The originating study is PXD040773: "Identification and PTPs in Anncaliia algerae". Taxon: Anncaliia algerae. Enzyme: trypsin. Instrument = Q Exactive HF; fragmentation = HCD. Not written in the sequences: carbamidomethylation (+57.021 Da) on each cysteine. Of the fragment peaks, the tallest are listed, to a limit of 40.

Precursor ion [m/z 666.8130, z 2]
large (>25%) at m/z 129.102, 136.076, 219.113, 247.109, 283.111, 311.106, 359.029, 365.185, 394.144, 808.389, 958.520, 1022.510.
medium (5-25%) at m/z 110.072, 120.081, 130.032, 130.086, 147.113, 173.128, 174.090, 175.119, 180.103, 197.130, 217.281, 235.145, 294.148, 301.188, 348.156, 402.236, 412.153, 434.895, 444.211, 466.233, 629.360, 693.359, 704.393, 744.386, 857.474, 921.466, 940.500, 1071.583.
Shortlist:
1. M[Oxidation]YTIDNLTAM[Oxidation]K, 99%
Molecular formula: C56H93N13O20S2
Theoretical neutral mass: 1331.6101 Da
Residues the ladder does not order: M1-Y2, N6-L7
Peak identities: a2 (283.111) | b2 (311.106) | y1-H2O (129.102) | y9-CH4SO (958.520) | b2-CH4SO (247.109) | immonium Y (136.076) | b3-H2O (394.144) | y3 (365.185) | y7 (808.389) | y9 (1022.510) | y1 (147.113) | y2 (294.148) | y8-CH4SO (857.474) | y4 (466.233) | y7-CH4SO (744.386) | b3 (412.153) | y3-NH3 (348.156) | y8 (921.466) | y4-CH4SO (402.236) | y1-NH3 (130.086) | y6 (693.359) | y6-CH4SO (629.360) | internal TIDN (444.211) | y3-CH4SO (301.188)